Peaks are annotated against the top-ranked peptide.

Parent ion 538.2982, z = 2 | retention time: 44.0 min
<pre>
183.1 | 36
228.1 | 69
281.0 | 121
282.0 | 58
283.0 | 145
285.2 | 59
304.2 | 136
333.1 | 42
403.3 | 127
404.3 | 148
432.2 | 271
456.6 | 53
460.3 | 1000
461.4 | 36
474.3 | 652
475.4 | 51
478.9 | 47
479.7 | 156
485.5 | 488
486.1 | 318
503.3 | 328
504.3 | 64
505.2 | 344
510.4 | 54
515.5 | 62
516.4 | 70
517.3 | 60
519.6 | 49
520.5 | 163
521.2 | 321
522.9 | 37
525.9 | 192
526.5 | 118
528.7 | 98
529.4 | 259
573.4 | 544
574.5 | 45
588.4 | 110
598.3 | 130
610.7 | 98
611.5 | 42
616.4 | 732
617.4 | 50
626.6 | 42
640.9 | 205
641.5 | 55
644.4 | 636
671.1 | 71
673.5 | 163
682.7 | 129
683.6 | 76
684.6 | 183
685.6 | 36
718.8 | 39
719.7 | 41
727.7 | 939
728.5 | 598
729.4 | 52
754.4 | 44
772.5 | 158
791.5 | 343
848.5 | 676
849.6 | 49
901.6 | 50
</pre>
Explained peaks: 460.3 -> y4 | 616.4 -> b7 | 848.5 -> y8 | 474.3 -> y9++ | 644.4 -> y6 | 573.4 -> y5 | 791.5 -> y7 | 503.3 -> b6 | 432.2 -> b5 | 529.4 -> parent-H2O++ | 673.5 -> b8 | 772.5 -> b9 | 404.3 -> a5 | 304.2 -> y2 | 598.3 -> b7-H2O | 403.3 -> y3 | 588.4 -> a7 | 228.1 -> b3 | 504.3 -> b6 13C | 285.2 -> b4 | 617.4 -> b7 13C | 901.6 -> b10 | 849.6 -> y8 13C | 574.5 -> y5 13C | 754.4 -> b9-H2O | 461.4 -> y4 13C
Suggested sequence: GAVGFALGVER
Conf.: 99%
Modified residues: none | Share of listed intensity explained: 55% | Bonds covered: 9 of 10 | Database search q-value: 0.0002 | Precursor neutral mass: 1074.582 Da | Stretches of unproven order: G1-A2

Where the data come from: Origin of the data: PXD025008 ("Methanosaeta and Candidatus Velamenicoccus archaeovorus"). Recorded for this sample: run type: fraction series; organism: Methanosaeta and Candidatus Velamenicoccus archaeovorus (enrichment culture); material: cells; medium: methanogenic medium with limonene as carbon source; extract: 10 000 S pellet (10kS cells); fraction: gel slice 02. Proteolysis: trypsin. Spectra were recorded on LTQ Orbitrap Velos using CID fragmentation. The fragment scans are low resolution (about ±0.5 m/z).